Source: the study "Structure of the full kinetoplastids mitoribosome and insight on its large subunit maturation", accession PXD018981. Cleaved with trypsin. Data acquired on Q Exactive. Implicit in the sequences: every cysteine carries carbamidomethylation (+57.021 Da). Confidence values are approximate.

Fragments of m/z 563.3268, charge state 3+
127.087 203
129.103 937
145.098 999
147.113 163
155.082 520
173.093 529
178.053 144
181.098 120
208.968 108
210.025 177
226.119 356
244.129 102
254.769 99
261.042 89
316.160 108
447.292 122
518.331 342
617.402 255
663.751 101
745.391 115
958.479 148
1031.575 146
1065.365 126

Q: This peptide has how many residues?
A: 17 residues in total.

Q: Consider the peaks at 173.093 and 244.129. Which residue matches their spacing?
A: The observed gap, 71.036, agrees with the residue mass of alanine (A), 71.037.

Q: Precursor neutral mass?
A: Take the m/z, subtract 1.00728, multiply what remains by 3, and you get 1686.959 Da.

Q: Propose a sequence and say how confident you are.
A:
1) ATATALKDADIVAKATK (99%)

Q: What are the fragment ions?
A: y1 147.11, y4 447.29, y5 518.33, y6 617.40, y10 1031.58, b2 173.09, b3 244.13, b10 958.48, y1-H2O 129.10, b2-H2O 155.08, b3-H2O 226.12, a2 145.10

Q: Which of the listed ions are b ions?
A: b2, b3 and b10.

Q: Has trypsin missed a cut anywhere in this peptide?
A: 2 found, after K7 and K14.